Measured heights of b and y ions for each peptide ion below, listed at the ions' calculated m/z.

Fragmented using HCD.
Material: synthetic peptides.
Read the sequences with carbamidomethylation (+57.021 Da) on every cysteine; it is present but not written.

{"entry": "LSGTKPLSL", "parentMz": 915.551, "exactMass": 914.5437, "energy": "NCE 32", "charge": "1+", "peaks": [[201.123, 32, "b2"], [219.134, 11, "y2"], [258.145, 9, "b3"], [359.193, 100, "b4"], [429.271, 83, "y4"], [487.287, 51, "b5"], [557.366, 39, "y5"], [584.340, 37, "b6"], [697.424, 49, "b7"], [715.435, 16, "y7"], [784.456, 38, "b8"], [802.467, 29, "y8"]]}

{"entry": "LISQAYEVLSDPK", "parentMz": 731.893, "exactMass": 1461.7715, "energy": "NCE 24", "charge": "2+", "peaks": [[147.113, 4, "y1"], [227.175, 57, "b2"], [244.166, 43, "y2"], [314.207, 10, "b3"], [359.193, 10, "y3"], [442.266, 7, "b4"], [446.225, 16, "y4"], [511.264, 1, "y9(2+)"], [513.303, 16, "b5"], [559.309, 17, "y5"], [575.293, 5, "y10(2+)"], [618.809, 29, "y11(2+)"], [658.377, 13, "y6"], [675.351, 5, "y12(2+)"], [676.366, 5, "b6"], [787.420, 24, "y7"], [805.409, 3, "b7"], [904.477, 7, "b8"], [950.483, 55, "y8"], [1017.562, 5, "b9"], [1021.520, 54, "y9"], [1104.594, 2, "b10"], [1149.579, 14, "y10"], [1219.620, 9, "b11"], [1236.611, 100, "y11"], [1349.695, 2, "y12"]]}

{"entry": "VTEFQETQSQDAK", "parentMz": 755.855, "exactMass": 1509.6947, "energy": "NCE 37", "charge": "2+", "peaks": [[147.113, 47, "y1"], [201.123, 44, "b2"], [218.150, 58, "y2"], [333.177, 33, "y3"], [548.267, 100, "y5"], [676.326, 39, "y6"], [777.374, 83, "y7"], [906.416, 74, "y8"], [1034.475, 28, "y9"], [1181.543, 46, "y10"]]}

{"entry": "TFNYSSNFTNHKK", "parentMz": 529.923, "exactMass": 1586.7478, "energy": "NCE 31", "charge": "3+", "peaks": [[147.113, 10, "y1"], [249.123, 34, "b2"], [275.208, 8, "y2"], [314.182, 1, "y5(2+)"], [363.166, 7, "b3"], [387.716, 2, "y6(2+)"], [412.267, 7, "y3"], [444.738, 5, "y7(2+)"], [488.254, 10, "y8(2+)"], [526.230, 1, "b4"], [526.310, 9, "y4"], [531.770, 40, "y9(2+)"], [613.302, 48, "y10(2+)"], [627.357, 17, "y5"], [670.323, 100, "y11(2+)"], [700.294, 1, "b6"], [721.328, 2, "b12(2+)"], [743.857, 15, "y12(2+)"], [774.426, 12, "y6"], [888.469, 9, "y7"], [975.501, 18, "y8"], [1062.533, 33, "y9"], [1176.496, 1, "b10"], [1225.596, 2, "y10"]]}

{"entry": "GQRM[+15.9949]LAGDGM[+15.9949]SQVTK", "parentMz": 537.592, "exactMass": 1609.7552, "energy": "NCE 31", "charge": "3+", "peaks": [[147.113, 22, "y1"], [171.598, 1, "b3(2+)"], [186.087, 8, "b2"], [245.116, 8, "b4(2+)"], [248.160, 40, "y2"], [281.663, 2, "y5(2+)"], [301.658, 20, "b5(2+)"], [337.176, 17, "b6(2+)"], [342.188, 9, "b3"], [347.229, 19, "y3"], [355.181, 6, "y6(2+)"], [383.692, 10, "y7(2+)"], [423.200, 11, "b8(2+)"], [441.205, 2, "y8(2+)"], [451.711, 5, "b9(2+)"], [469.716, 6, "y9(2+)"], [475.287, 8, "y4"], [489.224, 19, "b4"], [505.235, 6, "y10(2+)"], [525.229, 2, "b10(2+)"], [562.320, 63, "y5"], [568.745, 3, "b11(2+)"], [602.308, 37, "b5"], [632.774, 2, "b12(2+)"], [673.345, 34, "b6"], [709.355, 15, "y6"], [713.345, 17, "y13(2+)"], [730.366, 18, "b7"], [766.376, 44, "y7"], [777.374, 2, "y14(2+)"], [845.393, 13, "b8"], [881.403, 21, "y8"], [902.415, 13, "b9"], [938.425, 100, "y9"], [1009.462, 14, "y10"]]}